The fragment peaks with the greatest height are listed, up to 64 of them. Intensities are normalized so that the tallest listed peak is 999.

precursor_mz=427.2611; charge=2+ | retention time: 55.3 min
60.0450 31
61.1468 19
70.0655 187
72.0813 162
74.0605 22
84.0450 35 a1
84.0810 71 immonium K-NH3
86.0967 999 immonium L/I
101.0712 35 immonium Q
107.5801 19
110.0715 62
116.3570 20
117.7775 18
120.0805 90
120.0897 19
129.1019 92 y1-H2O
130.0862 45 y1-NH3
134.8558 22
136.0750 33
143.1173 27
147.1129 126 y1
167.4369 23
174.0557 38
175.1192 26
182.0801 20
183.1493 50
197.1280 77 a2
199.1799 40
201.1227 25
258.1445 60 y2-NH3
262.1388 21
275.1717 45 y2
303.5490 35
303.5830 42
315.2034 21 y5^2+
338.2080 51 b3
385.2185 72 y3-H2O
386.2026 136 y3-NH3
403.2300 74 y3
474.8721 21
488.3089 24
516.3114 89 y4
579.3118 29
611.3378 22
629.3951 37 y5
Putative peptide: [Gln->pyro-Glu]-QLLIQQK (almost certain)
Mods: cyclisation to pyroglutamate on the N-terminus; Molecular formula: C39H68N10O11; Calculated monoisotopic mass: 852.5069 Da; Error: +0.9 ppm; Bonds covered: 5 of 6; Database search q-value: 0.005; Precursor neutral mass: 852.508 Da

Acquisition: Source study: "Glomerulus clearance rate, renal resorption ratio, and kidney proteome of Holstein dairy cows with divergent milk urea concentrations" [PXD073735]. The sample analysed here came from Bos taurus. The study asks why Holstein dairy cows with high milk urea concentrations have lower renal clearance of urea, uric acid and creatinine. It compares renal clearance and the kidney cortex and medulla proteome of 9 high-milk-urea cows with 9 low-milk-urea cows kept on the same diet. Sample details: strain: German Holstein; material: kidney cortex and medulla; medium: total mixed ration, 15% crude protein. Protease: trypsin. Mass spectrometer used: Q Exactive HF.